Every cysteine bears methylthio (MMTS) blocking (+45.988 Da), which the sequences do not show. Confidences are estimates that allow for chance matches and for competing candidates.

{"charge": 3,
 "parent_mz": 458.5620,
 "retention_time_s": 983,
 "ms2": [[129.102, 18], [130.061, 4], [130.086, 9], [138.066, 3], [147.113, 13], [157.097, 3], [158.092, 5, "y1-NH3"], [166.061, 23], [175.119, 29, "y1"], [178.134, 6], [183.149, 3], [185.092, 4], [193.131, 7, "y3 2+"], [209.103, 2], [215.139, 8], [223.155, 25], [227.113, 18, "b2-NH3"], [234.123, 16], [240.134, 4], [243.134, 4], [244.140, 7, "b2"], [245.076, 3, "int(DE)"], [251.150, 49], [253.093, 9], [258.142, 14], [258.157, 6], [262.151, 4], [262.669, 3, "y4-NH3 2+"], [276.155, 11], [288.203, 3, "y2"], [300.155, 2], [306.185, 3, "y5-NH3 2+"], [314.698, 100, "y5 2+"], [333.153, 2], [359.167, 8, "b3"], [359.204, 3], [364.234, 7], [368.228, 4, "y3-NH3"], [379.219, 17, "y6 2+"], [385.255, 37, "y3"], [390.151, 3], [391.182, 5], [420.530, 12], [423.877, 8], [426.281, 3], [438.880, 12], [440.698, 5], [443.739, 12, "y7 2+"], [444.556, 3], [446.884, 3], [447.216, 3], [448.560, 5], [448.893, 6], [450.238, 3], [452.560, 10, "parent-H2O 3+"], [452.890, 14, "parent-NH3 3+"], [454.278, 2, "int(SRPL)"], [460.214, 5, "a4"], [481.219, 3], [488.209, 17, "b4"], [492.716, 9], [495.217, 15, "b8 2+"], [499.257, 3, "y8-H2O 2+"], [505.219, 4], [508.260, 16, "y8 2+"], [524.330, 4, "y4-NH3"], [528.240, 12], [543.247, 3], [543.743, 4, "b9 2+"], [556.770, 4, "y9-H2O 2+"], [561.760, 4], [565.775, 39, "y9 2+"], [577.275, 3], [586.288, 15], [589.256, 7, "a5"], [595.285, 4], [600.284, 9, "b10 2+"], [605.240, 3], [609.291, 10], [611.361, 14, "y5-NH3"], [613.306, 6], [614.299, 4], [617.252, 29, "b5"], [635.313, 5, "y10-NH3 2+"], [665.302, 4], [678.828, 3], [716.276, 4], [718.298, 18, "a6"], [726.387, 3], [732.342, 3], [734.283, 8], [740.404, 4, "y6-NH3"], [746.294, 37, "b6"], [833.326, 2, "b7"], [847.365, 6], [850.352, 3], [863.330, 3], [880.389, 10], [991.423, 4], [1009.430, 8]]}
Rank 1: SRDEEESRPLR
Certainty: near certain
Mods: none
Calculated mass: 1372.6695 Da
Intensity explained: 53%
From protein: CWF21 domain-containing protein (AXG93_517s1310, A0A176VLH2)
Position in protein: 354-364
Species: Marchantia polymorpha
Measured neutral mass: 1372.664 Da
Residues whose order the peaks leave open: S1-R2
Likely also present: LHIEGASHHDEK (3+), giving 147.113 y1, 251.150 b2, 276.155 y2, 364.234 b3, 391.182 y3, 528.240 y4, 665.302 y5, 880.389 y8, 1009.430 y9

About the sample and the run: Species of origin: Marchantia polymorpha. Protease for the digest: trypsin. Setup: Orbitrap Exploris 480, HCD.